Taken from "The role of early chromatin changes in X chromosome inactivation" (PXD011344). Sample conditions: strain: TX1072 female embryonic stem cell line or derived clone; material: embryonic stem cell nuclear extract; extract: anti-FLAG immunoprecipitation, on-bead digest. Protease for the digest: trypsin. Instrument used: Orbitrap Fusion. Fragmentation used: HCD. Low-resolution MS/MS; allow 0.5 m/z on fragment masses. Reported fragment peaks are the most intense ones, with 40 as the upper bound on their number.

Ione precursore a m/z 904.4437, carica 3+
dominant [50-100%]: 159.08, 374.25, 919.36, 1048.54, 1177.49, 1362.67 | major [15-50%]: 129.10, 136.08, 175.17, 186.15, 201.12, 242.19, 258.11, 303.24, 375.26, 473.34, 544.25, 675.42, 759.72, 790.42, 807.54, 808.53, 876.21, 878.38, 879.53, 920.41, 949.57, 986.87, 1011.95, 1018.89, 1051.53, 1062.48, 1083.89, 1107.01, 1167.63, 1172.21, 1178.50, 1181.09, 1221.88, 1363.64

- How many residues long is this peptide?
  26 amino acid residues.

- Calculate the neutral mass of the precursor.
  From (m/z − 1.00728) × 3 we get 2710.309 Da.

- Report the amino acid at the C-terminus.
  Residue: arginine (R).

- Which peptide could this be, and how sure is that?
  1. AGYSALMLAALTSVGQEEEDMAVAQR | probable, 90%

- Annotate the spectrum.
  b2+ = 129.10, imm(Y) = 136.08, y1+ = 175.17, y2+ = 303.24, y3+ = 374.25, y3+ M+1 = 375.26, y4+ = 473.34, y5+ = 544.25, y6+ = 675.42, y7+ = 790.42, b8+ = 807.54, b9+ = 878.38, y8+ = 919.36, y8+ M+1 = 920.41, b10+ = 949.57, b20++ = 1018.89, y9+ = 1048.54, b11+ = 1062.48, y10+ = 1177.49, y10+ M+1 = 1178.50, y12+ = 1362.67, y12+ M+1 = 1363.64

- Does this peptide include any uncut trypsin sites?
  Zero.

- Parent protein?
  KN motif and ankyrin repeat domain-containing protein 3 (Kank3, Q9Z1P7), residues 640 to 665.